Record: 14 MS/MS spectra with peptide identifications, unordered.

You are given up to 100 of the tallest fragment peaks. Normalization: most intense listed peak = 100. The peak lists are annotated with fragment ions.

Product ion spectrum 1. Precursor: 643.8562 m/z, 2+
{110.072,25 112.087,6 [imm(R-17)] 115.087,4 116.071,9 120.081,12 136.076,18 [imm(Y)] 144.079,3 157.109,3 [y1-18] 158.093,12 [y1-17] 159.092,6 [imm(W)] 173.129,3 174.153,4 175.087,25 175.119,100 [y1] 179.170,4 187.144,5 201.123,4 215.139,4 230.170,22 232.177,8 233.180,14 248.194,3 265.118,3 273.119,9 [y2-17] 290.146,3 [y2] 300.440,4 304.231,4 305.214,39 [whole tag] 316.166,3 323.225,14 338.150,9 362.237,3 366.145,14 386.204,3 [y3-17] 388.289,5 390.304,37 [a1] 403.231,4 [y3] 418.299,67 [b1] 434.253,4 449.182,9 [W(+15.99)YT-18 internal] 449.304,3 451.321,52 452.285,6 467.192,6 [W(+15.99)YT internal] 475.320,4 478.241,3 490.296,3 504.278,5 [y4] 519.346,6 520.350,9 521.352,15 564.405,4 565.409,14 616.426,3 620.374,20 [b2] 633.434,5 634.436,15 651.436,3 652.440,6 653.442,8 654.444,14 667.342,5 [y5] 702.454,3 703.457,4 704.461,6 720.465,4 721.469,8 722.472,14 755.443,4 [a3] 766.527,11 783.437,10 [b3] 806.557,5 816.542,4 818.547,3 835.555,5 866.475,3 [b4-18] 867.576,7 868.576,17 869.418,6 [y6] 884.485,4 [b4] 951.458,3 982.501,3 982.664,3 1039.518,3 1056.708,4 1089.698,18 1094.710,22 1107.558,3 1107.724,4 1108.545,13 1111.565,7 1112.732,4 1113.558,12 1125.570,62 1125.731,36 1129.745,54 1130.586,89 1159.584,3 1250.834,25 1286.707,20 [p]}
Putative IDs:
* (+304.21)-LW(+15.99)YTLDR, probability 0.90

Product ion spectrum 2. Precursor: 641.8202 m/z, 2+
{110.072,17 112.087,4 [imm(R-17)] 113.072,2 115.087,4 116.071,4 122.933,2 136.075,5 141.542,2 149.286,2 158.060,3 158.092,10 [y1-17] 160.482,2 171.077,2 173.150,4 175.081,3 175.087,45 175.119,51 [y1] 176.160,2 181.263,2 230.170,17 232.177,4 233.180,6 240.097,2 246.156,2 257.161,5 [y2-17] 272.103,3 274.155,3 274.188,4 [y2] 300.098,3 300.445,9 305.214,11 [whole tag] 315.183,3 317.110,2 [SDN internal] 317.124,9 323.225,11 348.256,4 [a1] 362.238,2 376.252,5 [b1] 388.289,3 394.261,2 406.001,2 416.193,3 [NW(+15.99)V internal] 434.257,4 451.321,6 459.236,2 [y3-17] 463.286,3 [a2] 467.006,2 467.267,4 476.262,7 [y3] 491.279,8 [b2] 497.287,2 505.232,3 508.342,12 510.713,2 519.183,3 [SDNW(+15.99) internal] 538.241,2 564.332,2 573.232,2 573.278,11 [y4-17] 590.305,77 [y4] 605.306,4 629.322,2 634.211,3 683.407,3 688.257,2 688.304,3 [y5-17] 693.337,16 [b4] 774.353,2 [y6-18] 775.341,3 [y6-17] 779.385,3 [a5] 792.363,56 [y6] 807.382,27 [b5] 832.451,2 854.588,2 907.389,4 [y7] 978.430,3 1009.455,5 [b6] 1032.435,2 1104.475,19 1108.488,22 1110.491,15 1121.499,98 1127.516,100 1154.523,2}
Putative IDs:
* (+304.21)-ADSDNW(+15.99)VR, probability 0.90

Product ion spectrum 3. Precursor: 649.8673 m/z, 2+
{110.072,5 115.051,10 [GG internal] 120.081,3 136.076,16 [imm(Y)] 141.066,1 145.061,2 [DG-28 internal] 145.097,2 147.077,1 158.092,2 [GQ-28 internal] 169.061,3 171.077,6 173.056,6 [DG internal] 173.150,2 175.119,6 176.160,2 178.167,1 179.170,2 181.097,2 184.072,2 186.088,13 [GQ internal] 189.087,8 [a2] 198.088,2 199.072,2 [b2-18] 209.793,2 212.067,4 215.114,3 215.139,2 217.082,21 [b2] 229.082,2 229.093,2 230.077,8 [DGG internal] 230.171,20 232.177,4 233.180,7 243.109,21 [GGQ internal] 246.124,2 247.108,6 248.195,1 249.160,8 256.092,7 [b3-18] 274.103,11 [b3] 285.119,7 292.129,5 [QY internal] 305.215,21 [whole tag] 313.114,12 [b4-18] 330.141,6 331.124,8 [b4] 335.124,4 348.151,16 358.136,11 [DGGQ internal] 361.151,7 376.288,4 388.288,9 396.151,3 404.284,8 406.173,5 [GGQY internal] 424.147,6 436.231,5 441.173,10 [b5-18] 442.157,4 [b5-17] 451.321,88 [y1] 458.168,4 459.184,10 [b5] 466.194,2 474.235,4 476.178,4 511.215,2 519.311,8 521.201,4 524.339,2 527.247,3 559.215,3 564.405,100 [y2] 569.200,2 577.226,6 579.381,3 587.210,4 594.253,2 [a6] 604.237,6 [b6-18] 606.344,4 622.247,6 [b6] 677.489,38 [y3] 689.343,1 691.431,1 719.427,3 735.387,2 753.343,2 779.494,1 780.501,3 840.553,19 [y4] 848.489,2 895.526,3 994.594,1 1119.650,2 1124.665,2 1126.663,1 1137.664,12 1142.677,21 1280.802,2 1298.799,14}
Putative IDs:
* TDGGQYILK(+304.21), probability 0.99

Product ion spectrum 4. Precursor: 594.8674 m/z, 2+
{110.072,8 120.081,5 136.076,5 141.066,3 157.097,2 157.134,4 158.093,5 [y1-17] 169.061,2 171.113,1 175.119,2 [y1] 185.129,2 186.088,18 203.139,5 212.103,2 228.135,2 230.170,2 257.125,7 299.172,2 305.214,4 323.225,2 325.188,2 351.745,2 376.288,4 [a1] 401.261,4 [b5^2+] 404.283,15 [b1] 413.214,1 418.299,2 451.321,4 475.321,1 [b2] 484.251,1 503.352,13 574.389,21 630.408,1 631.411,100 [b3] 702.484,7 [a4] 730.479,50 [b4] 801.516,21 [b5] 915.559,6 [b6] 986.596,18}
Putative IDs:
* (+304.21)-VARVANPR with an M+2 precursor, probability 0.85
* something else, probability 0.15

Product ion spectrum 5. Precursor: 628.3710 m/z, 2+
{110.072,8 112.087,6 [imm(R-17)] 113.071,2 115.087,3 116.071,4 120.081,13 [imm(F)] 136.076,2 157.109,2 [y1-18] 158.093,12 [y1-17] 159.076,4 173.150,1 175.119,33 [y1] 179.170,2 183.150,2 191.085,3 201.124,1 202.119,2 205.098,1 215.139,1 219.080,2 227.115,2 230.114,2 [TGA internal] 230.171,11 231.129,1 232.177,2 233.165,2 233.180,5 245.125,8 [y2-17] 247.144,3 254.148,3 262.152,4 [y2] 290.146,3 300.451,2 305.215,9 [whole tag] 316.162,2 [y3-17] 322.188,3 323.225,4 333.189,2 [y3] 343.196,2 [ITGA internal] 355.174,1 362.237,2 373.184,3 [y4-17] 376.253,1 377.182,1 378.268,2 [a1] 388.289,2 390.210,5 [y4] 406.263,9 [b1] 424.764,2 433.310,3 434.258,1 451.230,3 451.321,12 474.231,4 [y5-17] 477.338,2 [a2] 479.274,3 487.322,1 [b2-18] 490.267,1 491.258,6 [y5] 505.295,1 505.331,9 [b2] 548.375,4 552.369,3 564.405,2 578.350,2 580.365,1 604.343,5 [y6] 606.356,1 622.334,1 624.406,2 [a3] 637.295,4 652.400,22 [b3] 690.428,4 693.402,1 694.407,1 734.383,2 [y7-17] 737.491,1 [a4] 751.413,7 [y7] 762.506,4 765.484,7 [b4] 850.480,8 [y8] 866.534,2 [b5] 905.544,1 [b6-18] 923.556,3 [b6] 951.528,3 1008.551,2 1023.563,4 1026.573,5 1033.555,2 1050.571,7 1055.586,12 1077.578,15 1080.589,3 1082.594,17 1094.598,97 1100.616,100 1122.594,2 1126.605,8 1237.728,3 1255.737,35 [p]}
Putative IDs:
* (+304.21)-TVFITGASR, probability 0.99

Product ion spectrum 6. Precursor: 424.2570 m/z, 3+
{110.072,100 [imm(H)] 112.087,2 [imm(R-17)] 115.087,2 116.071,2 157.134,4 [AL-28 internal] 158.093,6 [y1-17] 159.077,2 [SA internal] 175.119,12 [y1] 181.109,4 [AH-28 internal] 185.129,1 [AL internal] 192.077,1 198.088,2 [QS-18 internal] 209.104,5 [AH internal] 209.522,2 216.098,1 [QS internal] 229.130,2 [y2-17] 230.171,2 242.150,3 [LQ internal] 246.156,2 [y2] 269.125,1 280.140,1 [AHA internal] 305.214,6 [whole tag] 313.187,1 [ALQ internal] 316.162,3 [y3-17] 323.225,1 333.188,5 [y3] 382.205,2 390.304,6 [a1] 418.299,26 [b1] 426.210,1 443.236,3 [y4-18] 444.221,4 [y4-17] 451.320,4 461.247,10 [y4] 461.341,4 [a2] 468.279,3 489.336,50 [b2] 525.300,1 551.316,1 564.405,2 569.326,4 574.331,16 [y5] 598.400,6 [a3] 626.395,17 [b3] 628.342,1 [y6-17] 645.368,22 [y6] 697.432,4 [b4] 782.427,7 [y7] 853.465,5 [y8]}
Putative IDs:
* (+304.21)-LAHALQSAR, probability 0.99

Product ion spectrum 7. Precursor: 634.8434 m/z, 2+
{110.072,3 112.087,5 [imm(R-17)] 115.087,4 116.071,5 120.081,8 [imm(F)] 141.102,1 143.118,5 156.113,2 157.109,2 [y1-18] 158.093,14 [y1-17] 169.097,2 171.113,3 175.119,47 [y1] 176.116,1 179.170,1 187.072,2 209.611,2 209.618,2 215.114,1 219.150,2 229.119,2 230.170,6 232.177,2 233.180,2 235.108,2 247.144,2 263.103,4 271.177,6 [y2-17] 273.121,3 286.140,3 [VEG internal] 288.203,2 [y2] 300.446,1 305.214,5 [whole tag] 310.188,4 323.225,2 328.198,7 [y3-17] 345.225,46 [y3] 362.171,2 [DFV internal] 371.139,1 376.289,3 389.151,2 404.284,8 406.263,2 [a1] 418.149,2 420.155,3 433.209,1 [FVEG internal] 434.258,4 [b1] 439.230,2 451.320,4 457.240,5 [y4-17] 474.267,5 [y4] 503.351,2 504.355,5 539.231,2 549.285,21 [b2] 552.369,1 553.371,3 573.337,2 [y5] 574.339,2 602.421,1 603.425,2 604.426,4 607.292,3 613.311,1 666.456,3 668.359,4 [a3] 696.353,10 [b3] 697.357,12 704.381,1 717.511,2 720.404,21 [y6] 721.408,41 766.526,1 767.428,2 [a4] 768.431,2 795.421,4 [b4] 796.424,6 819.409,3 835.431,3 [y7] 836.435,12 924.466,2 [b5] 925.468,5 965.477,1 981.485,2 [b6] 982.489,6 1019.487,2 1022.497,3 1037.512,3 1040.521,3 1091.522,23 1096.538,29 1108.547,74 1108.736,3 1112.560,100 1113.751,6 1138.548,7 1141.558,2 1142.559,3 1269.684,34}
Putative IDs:
* (+304.21)-EDFVEGLR, probability 0.99

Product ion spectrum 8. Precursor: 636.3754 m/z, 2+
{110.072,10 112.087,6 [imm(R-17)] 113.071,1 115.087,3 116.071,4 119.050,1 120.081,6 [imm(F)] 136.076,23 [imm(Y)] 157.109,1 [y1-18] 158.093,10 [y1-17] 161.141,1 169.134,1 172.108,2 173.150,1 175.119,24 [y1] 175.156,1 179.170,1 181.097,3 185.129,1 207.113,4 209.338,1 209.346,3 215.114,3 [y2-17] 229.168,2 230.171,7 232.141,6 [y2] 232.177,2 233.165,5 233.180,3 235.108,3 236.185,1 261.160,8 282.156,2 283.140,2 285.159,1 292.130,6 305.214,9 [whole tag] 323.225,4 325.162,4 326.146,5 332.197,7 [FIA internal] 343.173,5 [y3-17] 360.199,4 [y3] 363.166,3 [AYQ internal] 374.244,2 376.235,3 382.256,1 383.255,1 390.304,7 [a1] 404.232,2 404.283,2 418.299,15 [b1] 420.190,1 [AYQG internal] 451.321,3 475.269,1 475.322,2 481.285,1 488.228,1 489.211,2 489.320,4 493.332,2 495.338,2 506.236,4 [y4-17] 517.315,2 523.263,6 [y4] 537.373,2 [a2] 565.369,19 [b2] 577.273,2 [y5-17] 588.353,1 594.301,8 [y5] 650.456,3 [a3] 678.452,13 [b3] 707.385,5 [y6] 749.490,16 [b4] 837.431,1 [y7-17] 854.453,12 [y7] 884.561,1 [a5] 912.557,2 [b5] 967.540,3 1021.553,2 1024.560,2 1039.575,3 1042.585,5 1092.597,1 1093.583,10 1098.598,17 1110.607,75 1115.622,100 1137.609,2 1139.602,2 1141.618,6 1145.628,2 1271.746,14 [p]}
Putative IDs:
* (+304.21)-LFIAYQGR, probability 0.99

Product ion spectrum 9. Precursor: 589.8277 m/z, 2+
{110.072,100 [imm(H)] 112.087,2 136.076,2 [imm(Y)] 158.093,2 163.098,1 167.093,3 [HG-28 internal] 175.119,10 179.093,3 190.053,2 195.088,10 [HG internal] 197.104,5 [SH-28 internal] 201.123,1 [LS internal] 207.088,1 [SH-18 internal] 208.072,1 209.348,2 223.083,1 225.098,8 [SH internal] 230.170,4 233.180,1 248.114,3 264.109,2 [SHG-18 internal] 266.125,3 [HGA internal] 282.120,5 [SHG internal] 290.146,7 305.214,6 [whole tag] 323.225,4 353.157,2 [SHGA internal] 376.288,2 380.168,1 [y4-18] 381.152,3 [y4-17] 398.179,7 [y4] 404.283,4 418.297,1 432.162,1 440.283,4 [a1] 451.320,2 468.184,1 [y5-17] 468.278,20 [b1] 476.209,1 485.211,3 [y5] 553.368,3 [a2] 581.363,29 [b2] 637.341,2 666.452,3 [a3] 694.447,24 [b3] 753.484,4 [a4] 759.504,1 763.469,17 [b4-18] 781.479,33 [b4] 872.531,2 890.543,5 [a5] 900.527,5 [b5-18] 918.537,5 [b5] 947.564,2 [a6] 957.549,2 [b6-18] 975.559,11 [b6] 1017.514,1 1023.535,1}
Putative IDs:
* (+304.21)-YLLSHGAN, probability 0.99

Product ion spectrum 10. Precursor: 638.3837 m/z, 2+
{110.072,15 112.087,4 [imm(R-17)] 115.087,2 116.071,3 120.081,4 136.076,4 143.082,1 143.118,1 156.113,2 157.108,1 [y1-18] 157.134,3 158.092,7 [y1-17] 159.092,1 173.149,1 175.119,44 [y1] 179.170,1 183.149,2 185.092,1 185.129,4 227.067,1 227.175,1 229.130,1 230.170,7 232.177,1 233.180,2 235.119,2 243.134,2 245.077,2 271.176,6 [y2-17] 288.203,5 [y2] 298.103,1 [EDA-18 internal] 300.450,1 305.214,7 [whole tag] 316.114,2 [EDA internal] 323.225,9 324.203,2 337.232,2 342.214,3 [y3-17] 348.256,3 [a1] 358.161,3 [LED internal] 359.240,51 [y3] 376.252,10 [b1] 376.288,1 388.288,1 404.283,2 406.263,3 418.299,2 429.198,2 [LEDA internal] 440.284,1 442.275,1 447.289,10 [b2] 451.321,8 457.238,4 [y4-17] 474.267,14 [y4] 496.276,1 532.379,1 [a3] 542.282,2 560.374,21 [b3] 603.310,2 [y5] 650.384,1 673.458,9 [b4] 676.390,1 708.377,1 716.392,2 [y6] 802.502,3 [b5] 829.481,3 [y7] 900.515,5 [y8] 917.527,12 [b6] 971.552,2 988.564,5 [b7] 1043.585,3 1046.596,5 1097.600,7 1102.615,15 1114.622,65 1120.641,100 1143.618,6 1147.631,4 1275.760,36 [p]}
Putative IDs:
* (+304.21)-AALLEDALR, probability 0.99

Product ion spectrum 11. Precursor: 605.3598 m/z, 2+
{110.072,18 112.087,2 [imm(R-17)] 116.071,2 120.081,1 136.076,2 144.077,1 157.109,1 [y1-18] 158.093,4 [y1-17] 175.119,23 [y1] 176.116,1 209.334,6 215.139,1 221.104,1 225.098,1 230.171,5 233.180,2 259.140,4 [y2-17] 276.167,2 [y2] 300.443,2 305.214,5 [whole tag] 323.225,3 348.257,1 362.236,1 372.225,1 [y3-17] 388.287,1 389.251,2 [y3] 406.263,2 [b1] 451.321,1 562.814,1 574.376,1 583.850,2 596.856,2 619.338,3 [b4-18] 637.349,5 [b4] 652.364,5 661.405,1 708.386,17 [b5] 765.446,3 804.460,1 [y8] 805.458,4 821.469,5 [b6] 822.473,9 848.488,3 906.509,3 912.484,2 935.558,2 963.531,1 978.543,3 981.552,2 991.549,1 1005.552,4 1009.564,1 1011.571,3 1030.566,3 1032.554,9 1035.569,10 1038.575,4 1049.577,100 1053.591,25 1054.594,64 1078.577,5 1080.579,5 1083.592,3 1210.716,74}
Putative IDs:
* (+304.21)-TGSSALLTR, probability 0.90

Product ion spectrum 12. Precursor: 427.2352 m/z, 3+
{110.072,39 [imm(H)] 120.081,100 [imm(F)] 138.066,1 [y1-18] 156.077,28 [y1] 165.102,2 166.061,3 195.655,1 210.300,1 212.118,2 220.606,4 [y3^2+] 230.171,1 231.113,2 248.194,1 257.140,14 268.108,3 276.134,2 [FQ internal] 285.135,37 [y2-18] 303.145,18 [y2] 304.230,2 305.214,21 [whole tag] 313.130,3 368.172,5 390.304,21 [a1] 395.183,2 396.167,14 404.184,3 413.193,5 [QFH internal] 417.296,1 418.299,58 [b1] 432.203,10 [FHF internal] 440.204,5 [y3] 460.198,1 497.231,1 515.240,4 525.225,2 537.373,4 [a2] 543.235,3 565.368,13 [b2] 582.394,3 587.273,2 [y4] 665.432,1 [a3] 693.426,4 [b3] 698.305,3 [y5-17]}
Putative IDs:
* (+304.21)-LFQFHFH, probability 0.99

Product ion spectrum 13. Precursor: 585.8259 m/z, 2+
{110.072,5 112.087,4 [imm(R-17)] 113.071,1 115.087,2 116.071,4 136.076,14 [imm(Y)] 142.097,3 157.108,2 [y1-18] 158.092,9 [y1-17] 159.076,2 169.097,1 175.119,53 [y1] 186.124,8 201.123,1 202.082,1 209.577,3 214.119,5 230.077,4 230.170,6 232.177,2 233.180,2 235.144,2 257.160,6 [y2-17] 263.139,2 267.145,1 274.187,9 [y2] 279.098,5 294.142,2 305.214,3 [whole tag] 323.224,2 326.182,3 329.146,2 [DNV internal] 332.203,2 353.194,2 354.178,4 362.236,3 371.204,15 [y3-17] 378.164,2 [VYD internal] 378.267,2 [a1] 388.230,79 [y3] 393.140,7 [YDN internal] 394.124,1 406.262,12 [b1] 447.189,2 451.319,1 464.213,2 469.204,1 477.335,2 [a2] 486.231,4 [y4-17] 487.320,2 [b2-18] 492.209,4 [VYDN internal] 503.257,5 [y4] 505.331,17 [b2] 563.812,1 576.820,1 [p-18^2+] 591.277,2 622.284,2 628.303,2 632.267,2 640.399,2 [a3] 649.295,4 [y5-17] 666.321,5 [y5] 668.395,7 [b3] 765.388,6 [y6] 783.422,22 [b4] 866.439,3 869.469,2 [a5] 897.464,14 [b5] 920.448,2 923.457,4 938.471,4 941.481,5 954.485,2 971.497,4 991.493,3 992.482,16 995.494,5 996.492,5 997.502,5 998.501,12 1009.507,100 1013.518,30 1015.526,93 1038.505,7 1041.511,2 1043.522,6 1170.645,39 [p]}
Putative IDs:
* (+304.21)-TVYDNVR, probability 0.99

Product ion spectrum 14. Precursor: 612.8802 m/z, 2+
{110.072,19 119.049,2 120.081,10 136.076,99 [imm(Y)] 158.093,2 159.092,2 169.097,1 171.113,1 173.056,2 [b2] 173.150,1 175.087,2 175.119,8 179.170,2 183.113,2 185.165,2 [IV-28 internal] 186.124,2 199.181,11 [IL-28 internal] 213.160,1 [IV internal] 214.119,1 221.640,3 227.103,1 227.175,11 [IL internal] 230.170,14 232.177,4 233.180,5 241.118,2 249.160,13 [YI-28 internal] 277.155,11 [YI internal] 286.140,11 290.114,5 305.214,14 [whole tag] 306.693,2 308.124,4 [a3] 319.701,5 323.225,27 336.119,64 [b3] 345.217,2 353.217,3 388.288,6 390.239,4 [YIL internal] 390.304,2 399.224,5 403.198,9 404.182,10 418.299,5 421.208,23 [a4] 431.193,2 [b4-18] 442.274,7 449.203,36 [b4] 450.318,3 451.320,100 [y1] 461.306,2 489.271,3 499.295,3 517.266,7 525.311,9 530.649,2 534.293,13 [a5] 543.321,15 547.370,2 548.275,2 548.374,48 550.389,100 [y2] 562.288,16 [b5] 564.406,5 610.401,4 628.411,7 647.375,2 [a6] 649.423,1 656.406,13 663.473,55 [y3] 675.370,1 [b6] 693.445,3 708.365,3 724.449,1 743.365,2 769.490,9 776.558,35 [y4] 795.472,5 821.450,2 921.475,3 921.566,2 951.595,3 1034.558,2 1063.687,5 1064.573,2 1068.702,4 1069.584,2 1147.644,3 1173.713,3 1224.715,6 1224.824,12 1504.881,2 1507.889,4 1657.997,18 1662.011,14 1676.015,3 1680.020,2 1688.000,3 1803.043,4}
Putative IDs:
* GDYILIVK(+304.21), probability 0.99

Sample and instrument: Species of origin: Homo sapiens. The proteins had been digested by trypsin. The mass spectrometer used for acquisition was Q Exactive HF-X. The software merged each recognised isotope cluster into one peak at charge 1.